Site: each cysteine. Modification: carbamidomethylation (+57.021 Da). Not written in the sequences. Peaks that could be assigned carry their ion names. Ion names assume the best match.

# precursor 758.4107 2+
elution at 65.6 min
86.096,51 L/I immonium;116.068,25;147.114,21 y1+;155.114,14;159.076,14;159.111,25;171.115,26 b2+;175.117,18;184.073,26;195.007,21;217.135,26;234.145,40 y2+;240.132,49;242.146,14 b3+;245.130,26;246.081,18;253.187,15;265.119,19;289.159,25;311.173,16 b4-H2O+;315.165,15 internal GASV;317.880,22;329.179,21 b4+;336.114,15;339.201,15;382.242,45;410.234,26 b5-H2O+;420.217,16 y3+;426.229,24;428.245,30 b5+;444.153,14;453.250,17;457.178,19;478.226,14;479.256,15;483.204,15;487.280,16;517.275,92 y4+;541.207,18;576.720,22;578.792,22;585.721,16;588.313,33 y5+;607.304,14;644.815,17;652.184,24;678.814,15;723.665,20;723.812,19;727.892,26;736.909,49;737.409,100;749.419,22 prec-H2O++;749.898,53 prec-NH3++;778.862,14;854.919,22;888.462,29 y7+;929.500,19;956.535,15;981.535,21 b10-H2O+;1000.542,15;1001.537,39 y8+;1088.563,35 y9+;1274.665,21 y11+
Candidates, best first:
  LGASVSIEK[Carbamyl]APWSK	90%
Modifications: carbamylation on K9; Monoisotopic mass: 1514.8093 Da; Explained intensity: 38%; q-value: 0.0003; Residues the ladder does not order: L1-G2, E8-K9

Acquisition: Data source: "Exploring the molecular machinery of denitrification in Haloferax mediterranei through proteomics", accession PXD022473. Sample source (organism): Haloferax mediterranei ATCC 33500. The sample: strain: R-4 (ATCC 33500); material: membrane fraction (detergent micelles); genotype: wild type; treatment: anaerobic with 50 mM nitrate (denitrifying); time: 6 days anaerobic incubation; medium: 20% salt water with 0.5% yeast extract; extract: Triton X-100 solubilised membrane proteins; method: reversed-phase peptide LC, positive ESI QTOF, Auto MS/MS. Digest: trypsin. The peptide ions were fragmented by CID.